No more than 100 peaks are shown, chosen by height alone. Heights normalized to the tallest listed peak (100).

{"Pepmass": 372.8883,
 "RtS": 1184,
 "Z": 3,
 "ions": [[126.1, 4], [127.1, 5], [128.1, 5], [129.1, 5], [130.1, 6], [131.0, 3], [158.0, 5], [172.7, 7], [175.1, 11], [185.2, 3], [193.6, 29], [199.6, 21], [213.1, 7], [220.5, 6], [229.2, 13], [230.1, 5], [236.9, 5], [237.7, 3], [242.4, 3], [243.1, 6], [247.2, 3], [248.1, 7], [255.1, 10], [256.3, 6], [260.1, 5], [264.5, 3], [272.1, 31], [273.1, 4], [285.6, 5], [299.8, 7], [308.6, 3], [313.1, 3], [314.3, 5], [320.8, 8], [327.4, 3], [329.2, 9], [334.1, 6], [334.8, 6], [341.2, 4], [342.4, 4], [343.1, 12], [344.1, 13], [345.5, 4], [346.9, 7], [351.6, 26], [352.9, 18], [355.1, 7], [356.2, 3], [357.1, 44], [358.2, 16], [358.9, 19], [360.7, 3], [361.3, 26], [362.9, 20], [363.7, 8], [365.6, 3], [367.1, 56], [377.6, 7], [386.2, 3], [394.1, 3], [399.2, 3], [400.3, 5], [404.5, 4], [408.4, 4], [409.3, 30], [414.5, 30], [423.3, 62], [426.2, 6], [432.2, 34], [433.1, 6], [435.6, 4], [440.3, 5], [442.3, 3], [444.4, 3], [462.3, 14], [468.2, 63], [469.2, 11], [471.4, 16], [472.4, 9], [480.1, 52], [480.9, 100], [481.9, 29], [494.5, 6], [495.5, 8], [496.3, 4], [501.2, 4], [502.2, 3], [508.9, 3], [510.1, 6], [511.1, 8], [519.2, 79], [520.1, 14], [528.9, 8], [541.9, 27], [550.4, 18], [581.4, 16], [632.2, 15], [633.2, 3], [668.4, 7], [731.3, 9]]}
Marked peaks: 175.1 y1+, 193.6 b1++, 255.1 y2-NH3+, 272.1 y2+, 343.1 b4++, 367.1 p-H2O+++, 386.2 b1+, 423.3 b5++, 432.2 y3+, 433.1 y3+ 13C, 468.2 b2-NH3+, 469.2 b2-NH3+ 13C, 519.2 y4+, 520.1 y4+ 13C, 581.4 b3-NH3+, 632.2 y5+, 633.2 y5+ 13C, 731.3 y6+
Candidate: (tmt)-RVLSC(cam)PR
Estimated probability: 98%
Modifications: a TMT 6/10/11-plex tag on the N-terminus and carbamidomethylation on C5; Molecular formula: C44[13C]4H86N15[15N]O12S; Precursor mass error: -0.5 ppm; Cleavages seen: 6 of 6; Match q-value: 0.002; Neutral mass: 1115.643 Da; Residues whose order the peaks leave open: none

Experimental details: The sample was taken from Mus musculus. Protease used: trypsin. Acquisition details: instrument Orbitrap Fusion Lumos, fragmentation CID. Fragments were measured at unit resolution, so match them within 0.5 m/z.